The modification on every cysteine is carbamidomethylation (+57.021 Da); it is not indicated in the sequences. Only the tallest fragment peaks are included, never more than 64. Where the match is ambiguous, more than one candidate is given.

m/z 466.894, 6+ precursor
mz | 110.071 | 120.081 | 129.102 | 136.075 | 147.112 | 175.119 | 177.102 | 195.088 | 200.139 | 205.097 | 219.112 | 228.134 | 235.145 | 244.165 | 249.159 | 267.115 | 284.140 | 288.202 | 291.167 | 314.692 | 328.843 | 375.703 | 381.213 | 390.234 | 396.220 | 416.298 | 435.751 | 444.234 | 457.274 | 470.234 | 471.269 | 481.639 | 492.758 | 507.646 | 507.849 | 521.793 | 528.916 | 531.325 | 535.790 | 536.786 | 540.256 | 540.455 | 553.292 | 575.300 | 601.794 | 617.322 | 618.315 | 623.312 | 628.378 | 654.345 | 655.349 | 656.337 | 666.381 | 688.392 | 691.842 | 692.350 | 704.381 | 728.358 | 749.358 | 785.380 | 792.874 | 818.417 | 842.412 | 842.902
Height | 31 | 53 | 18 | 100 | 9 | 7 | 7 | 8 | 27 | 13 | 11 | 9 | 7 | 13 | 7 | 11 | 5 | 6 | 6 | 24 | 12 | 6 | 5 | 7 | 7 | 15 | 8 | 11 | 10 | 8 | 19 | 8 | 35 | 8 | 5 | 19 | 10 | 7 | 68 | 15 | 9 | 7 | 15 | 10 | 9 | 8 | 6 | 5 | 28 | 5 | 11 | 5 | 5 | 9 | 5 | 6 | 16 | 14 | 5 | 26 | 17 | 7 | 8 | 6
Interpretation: VYMGHGGKPWVSDFNHPHYQAGRR (strong, 90%)
Modified residues: none; Formula: C126H178N40O32S; Calculated monoisotopic mass: 2795.3252 Da; Explained intensity: 35%; Cleavages seen: 9 of 23; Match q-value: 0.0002; Order not fixed by the main ion series: V1-W10, N15-H16, Y19-R23
Identified fragments: y1 (175.119), y6++ (375.703), y7++ (444.234), y8++ (492.758), y8+++ (328.843), y10++ (618.315), y11++ (691.842), y12++ (749.358), y13++ (792.874), y13+++ (528.916), y14++ (842.412), a2 (235.145), Imm-H (110.071), Imm-F (120.081), Imm-Y (136.075)

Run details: Species listed for the study: Homo sapiens and Mus musculus. Digestion was done with trypsin. Fragmented by HCD.